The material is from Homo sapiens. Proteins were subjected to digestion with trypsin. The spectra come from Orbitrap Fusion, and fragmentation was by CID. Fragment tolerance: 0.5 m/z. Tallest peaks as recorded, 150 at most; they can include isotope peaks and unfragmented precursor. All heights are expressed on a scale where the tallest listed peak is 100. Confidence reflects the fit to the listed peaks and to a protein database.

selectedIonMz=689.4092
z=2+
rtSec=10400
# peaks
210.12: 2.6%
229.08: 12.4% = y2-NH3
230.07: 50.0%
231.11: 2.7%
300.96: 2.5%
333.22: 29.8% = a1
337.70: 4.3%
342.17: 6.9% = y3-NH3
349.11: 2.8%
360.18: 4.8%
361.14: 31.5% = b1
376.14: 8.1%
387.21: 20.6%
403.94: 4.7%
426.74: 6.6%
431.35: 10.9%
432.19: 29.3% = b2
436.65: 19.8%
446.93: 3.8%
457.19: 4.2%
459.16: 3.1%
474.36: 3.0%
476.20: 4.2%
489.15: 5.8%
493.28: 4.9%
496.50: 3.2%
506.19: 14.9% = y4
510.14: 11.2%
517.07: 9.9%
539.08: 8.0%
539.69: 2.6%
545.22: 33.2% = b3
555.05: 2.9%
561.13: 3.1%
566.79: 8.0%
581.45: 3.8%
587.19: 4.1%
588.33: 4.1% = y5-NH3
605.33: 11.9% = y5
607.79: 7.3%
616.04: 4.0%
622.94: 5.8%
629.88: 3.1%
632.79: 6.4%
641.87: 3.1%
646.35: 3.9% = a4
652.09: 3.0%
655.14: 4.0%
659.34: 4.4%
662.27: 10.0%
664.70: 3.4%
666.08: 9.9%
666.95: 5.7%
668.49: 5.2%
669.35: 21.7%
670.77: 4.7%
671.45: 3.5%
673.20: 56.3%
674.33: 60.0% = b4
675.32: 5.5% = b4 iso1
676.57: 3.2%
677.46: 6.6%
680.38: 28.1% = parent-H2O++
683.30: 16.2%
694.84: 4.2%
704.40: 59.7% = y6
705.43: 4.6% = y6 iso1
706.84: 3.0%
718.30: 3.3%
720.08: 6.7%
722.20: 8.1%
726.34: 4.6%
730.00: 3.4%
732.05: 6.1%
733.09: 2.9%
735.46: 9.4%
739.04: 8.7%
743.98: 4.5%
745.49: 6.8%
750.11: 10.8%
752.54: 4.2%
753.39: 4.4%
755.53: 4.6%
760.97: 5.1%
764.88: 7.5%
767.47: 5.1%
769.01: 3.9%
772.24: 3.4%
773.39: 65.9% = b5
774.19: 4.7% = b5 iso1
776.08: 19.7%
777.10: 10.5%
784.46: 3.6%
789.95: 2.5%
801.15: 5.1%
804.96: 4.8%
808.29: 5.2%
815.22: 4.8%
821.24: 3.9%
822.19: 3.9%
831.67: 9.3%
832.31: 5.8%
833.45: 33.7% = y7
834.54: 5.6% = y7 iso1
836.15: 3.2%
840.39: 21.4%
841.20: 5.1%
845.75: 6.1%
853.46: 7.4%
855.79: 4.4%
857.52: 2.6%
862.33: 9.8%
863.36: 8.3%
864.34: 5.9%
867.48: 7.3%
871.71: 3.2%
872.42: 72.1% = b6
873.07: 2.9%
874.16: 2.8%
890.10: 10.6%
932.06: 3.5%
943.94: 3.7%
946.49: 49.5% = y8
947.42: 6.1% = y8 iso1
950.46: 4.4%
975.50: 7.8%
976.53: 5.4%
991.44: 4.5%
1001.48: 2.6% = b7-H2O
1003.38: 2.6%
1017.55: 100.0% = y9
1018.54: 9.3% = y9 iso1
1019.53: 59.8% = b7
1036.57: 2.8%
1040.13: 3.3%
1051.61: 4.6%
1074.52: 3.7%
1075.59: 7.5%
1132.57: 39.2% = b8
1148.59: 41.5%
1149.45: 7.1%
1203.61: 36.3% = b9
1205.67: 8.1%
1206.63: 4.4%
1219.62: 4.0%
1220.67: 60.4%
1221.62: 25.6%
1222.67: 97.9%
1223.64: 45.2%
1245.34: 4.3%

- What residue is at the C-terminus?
  Arginine, i.e. R.

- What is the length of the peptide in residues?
  Length: 10 residues.

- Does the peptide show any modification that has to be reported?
  Yes, this peptide has a TMT 6/10/11-plex tag on the N-terminus.

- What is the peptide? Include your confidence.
  (tmt)-MALEVVFLAR (confidence 0.99)

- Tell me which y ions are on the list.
  y4, y5, y6, y7, y8 and y9.

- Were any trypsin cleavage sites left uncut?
  No, none.

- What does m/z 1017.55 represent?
  The signal at m/z 1017.55 corresponds to y9, namely the last 9 residues (ALEVVFLAR), charge 1+.

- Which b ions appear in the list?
  b1, b2, b3, b4, b5, b6, b7, b8 and b9.